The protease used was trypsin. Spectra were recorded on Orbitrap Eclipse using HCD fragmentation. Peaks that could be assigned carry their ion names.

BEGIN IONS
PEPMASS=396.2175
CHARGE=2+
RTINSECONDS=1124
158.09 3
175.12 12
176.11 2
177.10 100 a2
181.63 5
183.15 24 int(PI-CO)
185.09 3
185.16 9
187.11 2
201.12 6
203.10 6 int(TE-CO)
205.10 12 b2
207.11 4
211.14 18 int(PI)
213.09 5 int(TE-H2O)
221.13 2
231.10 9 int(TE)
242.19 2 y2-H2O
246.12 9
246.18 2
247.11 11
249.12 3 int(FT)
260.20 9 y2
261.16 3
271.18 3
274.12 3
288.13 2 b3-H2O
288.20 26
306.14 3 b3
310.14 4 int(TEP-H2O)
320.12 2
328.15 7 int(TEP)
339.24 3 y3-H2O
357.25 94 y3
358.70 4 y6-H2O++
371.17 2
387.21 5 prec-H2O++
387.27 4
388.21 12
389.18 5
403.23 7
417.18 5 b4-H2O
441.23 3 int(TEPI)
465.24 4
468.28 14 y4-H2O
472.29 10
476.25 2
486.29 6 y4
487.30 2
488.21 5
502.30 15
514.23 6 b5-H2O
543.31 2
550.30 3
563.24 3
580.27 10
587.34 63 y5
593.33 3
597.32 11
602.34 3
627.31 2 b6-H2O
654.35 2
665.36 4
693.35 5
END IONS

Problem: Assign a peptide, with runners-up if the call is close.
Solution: GFTEPIK
Certainty: 98%

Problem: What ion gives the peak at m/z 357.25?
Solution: Peak m/z 357.25 -> y3: the last 3 residues (PIK), charge 1+.

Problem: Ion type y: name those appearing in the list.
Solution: y2, y3, y4 and y5.